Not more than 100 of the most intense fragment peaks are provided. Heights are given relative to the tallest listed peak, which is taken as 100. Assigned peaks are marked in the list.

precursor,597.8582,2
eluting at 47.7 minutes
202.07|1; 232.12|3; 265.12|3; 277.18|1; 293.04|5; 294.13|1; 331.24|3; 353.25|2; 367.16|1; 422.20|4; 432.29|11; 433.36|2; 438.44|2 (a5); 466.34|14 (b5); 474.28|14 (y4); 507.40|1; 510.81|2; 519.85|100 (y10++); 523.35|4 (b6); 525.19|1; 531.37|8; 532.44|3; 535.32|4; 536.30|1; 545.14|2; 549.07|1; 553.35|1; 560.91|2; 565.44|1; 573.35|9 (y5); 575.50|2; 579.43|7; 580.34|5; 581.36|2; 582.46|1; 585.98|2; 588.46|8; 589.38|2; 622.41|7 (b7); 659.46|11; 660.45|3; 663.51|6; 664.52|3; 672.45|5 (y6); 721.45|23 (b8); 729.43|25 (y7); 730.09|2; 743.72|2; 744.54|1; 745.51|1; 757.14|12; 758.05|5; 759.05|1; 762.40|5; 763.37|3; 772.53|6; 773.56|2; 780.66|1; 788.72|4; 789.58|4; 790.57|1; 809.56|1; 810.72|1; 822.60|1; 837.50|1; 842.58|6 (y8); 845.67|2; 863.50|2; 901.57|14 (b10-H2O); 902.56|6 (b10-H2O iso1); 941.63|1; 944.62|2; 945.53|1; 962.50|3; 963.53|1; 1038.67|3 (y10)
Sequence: GVPVLGVVPTEK
Confidence in the match: near certain, 99%
Modifications: none | Formula: C55H95N13O16 | Theoretical neutral mass: 1193.7020 Da | Precursor error: -0.1 ppm | Explained intensity: 56% | Bonds covered: 6 of 11 | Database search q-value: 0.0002 | Source protein: AAA family ATPase (FQA18_00705, A0A558GFI9) | Precursor neutral mass: 1193.702 Da | Residues whose order the peaks leave open: G1-V2, P3-V4, P9-K12

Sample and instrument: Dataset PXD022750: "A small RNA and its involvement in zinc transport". Source organism: Haloferax volcanii. Sample conditions: strain: H66; genotype: wild type; material: cells; extract: cytosolic fraction; medium: Hv-Ca medium with uracil; time: exponential phase (OD650 0.6-0.74). Digested with trypsin. Acquisition details: instrument LTQ Orbitrap Velos, fragmentation CID. Fragment m/z values are accurate only to about 0.5.